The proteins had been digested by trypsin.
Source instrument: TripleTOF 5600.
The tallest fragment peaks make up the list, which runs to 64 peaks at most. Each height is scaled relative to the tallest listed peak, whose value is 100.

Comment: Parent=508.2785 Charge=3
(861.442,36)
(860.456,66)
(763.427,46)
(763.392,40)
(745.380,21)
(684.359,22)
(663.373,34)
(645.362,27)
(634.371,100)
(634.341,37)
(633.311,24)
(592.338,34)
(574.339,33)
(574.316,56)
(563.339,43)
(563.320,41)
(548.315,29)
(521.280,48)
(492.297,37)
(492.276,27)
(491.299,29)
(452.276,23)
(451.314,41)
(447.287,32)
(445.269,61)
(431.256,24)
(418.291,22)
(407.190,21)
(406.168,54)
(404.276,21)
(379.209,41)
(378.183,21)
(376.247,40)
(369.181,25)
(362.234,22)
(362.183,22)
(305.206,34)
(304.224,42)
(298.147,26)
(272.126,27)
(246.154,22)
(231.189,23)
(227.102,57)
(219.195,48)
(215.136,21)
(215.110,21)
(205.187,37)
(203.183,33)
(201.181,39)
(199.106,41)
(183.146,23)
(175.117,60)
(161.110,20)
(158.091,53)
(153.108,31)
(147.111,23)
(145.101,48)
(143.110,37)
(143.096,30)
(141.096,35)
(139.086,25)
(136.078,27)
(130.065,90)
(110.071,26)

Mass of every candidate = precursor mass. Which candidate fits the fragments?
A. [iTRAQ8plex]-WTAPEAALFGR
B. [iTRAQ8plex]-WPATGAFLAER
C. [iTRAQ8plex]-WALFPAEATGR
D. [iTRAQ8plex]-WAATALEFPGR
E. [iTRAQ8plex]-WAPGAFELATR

Answer: A, [iTRAQ8plex]-WTAPEAALFGR. Matches (b and y ions) = 9 for A, 2 for B, 2 for C, 2 for D and 2 for E.

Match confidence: 99%
Fragment annotation: 158.091 y1-NH3, 175.117 y1, 215.110 y2-NH3, 272.126 internal-EAA, 362.183 y3-NH3, 379.209 y3, 491.299 b1, 492.297 y4, 563.339 y5, 574.339 b2-H2O, 592.338 b2, 634.371 y6, 645.362 b3-H2O, 663.373 b3, 860.456 y8